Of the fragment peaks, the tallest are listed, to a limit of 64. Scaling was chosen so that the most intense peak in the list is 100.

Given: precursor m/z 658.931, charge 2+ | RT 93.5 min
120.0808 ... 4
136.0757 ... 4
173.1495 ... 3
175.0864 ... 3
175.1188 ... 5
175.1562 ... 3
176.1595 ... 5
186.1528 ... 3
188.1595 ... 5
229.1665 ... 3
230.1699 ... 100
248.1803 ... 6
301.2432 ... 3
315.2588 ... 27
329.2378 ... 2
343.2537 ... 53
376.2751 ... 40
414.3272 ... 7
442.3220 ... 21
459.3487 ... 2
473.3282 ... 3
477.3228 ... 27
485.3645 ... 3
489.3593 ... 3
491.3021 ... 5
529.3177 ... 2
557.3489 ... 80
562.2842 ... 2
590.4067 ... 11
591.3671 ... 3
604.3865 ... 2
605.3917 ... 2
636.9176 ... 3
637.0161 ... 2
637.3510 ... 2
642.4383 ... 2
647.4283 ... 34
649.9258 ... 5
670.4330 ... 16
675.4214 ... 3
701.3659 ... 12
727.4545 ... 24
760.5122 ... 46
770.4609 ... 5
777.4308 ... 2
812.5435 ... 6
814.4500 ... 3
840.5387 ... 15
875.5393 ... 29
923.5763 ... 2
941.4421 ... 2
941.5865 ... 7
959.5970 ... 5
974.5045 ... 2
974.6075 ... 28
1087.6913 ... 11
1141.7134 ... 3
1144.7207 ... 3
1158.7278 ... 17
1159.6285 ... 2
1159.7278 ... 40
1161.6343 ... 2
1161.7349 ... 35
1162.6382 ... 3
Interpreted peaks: tag ion 230.1699 | a1 315.2588 | b1 343.2537 | y1 376.2751 | a2 414.3272 | b2 442.3220 | y2 477.3228 | b3 557.3489 | y3 590.4067 | a4 642.4383 | y4 647.4283 | precursor-H2O++ 649.9258 | b4 670.4330 | b5 727.4545 | y5 760.5122 | a6 812.5435 | b6 840.5387 | y6 875.5393 | b7-H2O 923.5763 | b7 941.5865 | y7 974.6075
Peptide: [+229.1629]-LVDLGLTK[+229.1629], probability 99%
PTMs: a TMT 6/10/11-plex tag on the N-terminus and a TMT 6/10/11-plex tag on K8
Monoisotopic mass: 1315.8481 Da
Matched intensity: 71%
Cleavages seen: 7 of 7
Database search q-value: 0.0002
Protein match: NADP-dependent oxidoreductase domain-containing protein (Ar6, Q9VZK8)
Residues: 154-161

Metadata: organism=Drosophila melanogaster. Experimental condition: run type: fraction series; strain: w1118; material: thorax (skeletal muscle), male; mixed conditions: age 1 week and 8 weeks; fraction: 9. The digest was prepared with trypsin. MS instrument: Orbitrap Fusion | fragmentation: HCD.